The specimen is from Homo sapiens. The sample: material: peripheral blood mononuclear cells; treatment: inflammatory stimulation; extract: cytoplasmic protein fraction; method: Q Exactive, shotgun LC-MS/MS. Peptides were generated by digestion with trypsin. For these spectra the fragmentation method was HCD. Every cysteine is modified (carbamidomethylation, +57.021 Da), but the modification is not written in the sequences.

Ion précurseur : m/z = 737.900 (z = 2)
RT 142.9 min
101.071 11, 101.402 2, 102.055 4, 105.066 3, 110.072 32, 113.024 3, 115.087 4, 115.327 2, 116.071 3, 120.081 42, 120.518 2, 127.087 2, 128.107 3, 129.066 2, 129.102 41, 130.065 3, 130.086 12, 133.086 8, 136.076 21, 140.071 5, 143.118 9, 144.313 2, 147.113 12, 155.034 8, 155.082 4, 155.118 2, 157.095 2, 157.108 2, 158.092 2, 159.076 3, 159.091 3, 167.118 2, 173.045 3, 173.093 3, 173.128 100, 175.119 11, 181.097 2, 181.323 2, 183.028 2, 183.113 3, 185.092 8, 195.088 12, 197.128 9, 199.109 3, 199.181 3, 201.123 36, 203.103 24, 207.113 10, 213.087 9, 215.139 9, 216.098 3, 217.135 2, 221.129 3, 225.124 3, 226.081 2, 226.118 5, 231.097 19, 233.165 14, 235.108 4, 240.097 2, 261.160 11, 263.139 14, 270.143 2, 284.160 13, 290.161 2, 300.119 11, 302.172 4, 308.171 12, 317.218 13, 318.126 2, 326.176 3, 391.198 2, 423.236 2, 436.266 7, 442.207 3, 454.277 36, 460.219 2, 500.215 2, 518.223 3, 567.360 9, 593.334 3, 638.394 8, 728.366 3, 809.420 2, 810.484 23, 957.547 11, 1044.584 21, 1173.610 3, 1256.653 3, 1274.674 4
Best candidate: SITESFATAIHGLK
Estimated confidence: very high
PTMs: none; Chemical formula: C66H107N17O21; Theoretical neutral mass: 1473.7827 Da; Matched intensity: 69%; Bond coverage: 10 of 13; From protein: Cis-aconitate decarboxylase (ACOD1, A6NK06); Residues whose order the peaks leave open: S1-I2, A7-T8, G12-L13
Peak labels: {"102.055": "immonium E", "110.072": "immonium H", "120.081": "immonium F", "129.102": "y1-H2O", "130.086": "y1-NH3", "147.113": "y1", "155.082": "internal-AT-H2O", "173.093": "internal-AT", "173.128": "a2", "183.113": "b2-H2O", "195.088": "internal-HG", "197.128": "internal-IT-H2O", "201.123": "b2", "203.103": "internal-TE-CO", "207.113": "internal-SF-CO", "213.087": "internal-TE-H2O", "215.139": "internal-IT", "231.097": "internal-TE", "235.108": "internal-SF", "284.160": "b3-H2O", "302.172": "b3", "308.171": "internal-IHG", "317.218": "y3", "391.198": "internal-FATA", "423.236": "internal-TAIH", "436.266": "y4-H2O", "454.277": "y4", "567.360": "y5", "638.394": "y6", "810.484": "y8", "957.547": "y9", "1044.584": "y10", "1256.653": "y12-H2O", "1274.674": "y12"}